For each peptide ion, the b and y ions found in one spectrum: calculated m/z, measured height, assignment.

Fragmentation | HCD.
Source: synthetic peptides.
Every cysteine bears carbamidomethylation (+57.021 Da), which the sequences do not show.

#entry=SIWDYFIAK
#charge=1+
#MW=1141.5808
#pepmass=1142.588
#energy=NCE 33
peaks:
147.113 / 15 y1 | 201.123 / 46 b2 | 218.150 / 42 y2 | 331.234 / 36 y3 | 387.203 / 17 b3 | 478.302 / 50 y4 | 502.230 / 100 b4 | 641.366 / 41 y5 | 665.293 / 49 b5 | 756.393 / 16 y6
812.361 / 34 b6 | 925.445 / 7 b7 | 942.472 / 17 y7

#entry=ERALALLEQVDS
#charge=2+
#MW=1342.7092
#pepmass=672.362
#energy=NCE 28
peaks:
106.050 / 4 y1 | 221.077 / 35 y2 | 286.151 / 3 b2 | 320.145 / 14 y3 | 327.700 / 4 b6²⁺ | 384.242 / 23 b7²⁺ | 448.204 / 11 y4 | 448.764 / 53 b8²⁺ | 470.272 / 21 b4 | 512.793 / 33 b9²⁺
541.309 / 26 b5 | 562.327 / 19 b10²⁺ | 577.246 / 6 y5 | 619.841 / 4 b11²⁺ | 654.393 / 72 b6 | 690.330 / 4 y6 | 767.477 / 100 b7 | 803.415 / 2 y7 | 874.452 / 1 y8 | 896.520 / 71 b8
1024.579 / 88 b9 | 1123.647 / 23 b10 | 1238.674 / 1 b11

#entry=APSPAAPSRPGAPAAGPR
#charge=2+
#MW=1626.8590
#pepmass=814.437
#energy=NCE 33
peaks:
169.097 / 99 b2 | 175.119 / 52 y1 | 256.129 / 21 b3 | 272.172 / 5 y2 | 329.193 / 8 y3 | 353.182 / 14 b4 | 400.230 / 100 y4 | 424.219 / 22 b5 | 495.256 / 19 b6 | 495.262 / 19 b11²⁺
567.312 / 15 y12²⁺ | 568.320 / 8 y6 | 602.831 / 11 y13²⁺ | 678.855 / 10 b16²⁺ | 686.876 / 42 y15²⁺ | 793.432 / 79 y9 | 835.442 / 14 b9 | 1060.553 / 8 b12 | 1299.680 / 10 b15 | 1356.702 / 11 b16

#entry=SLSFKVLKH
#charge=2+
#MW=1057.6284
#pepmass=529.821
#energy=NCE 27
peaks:
156.077 / 100 y1 | 201.123 / 16 b2 | 284.172 / 6 y2 | 288.155 / 6 b3 | 386.247 / 2 y6²⁺ | 397.256 / 4 y3 | 429.763 / 28 y7²⁺ | 435.224 / 3 b4 | 486.305 / 4 y8²⁺ | 496.324 / 8 y4
563.319 / 4 b5 | 624.419 / 8 y5 | 662.387 / 24 b6 | 771.488 / 8 y6 | 775.471 / 29 b7 | 858.520 / 33 y7 | 903.566 / 36 b8

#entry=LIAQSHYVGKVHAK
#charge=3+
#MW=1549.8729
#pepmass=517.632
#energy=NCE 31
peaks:
147.113 / 3 y1 | 218.150 / 3 y2 | 227.175 / 13 b2 | 355.209 / 4 y3 | 454.277 / 1 y4 | 519.796 / 5 y9²⁺ | 563.312 / 10 y10²⁺ | 627.341 / 9 y11²⁺ | 639.394 / 5 y6 | 662.860 / 100 y12²⁺
719.402 / 19 y13²⁺ | 738.462 / 4 y7 | 901.525 / 4 y8 | 1125.616 / 2 y10

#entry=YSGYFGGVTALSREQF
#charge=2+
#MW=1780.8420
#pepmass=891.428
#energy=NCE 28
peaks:
166.086 / 3 y1 | 251.103 / 18 b2 | 294.145 / 4 y2 | 308.124 / 40 b3 | 423.187 / 2 y3 | 471.187 / 16 b4 | 579.289 / 12 y4 | 618.256 / 8 b5 | 656.338 / 4 y12²⁺ | 666.321 / 39 y5
675.277 / 3 b6 | 732.299 / 4 b7 | 737.870 / 1 y13²⁺ | 744.859 / 2 b14²⁺ | 766.381 / 1 y14²⁺ | 779.405 / 31 y6 | 808.889 / 6 b15²⁺ | 809.897 / 1 y15²⁺ | 831.367 / 8 b8 | 850.442 / 31 y7
932.415 / 3 b9 | 951.489 / 92 y8 | 1003.452 / 2 b10 | 1050.558 / 18 y9 | 1107.579 / 32 y10 | 1116.536 / 2 b11 | 1164.601 / 100 y11 | 1311.669 / 67 y12 | 1359.669 / 3 b13 | 1474.733 / 3 y13
1488.712 / 3 b14 | 1531.754 / 7 y14 | 1618.786 / 2 y15

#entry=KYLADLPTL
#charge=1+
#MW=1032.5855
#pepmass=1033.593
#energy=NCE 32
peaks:
233.150 / 4 y2 | 292.166 / 4 b2 | 330.202 / 40 y3 | 405.250 / 20 b3 | 443.286 / 6 y4 | 476.287 / 23 b4 | 591.314 / 54 b5 | 704.398 / 100 b6 | 742.435 / 3 y7 | 801.451 / 5 b7
902.498 / 6 b8

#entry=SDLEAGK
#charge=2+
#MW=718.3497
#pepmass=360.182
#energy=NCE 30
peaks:
147.113 / 29 y1 | 203.066 / 42 b2 | 204.134 / 60 y2 | 259.153 / 3 y5²⁺ | 275.171 / 100 y3 | 316.150 / 3 b3 | 404.214 / 50 y4 | 517.298 / 75 y5 | 632.325 / 30 y6

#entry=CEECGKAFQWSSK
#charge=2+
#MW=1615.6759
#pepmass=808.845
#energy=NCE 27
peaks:
147.113 / 24 y1 | 234.145 / 32 y2 | 290.081 / 76 b2 | 321.177 / 100 y3 | 419.123 / 67 b3 | 507.256 / 77 y4 | 599.787 / 28 y10²⁺ | 635.315 / 30 y5 | 664.309 / 59 y11²⁺ | 728.830 / 25 y12²⁺
782.383 / 66 y6 | 835.307 / 57 b7 | 853.420 / 76 y7 | 982.376 / 26 b8 | 1038.537 / 98 y9 | 1110.434 / 26 b9 | 1198.567 / 71 y10 | 1327.610 / 33 y11

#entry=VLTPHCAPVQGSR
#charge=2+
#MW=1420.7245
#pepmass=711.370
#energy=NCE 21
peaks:
213.160 / 2 b2 | 314.207 / 7 b3 | 506.243 / 10 y9²⁺ | 548.319 / 2 b5 | 554.769 / 100 y10²⁺ | 605.293 / 30 y11²⁺ | 643.352 / 9 y6 | 708.350 / 7 b6 | 714.389 / 2 y7 | 779.387 / 6 b7
874.420 / 10 y8 | 1108.532 / 12 y10

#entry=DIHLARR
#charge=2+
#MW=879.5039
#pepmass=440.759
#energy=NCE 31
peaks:
175.119 / 86 y1 | 326.704 / 74 y5²⁺ | 366.177 / 37 b3 | 383.246 / 100 y6²⁺ | 515.341 / 26 y4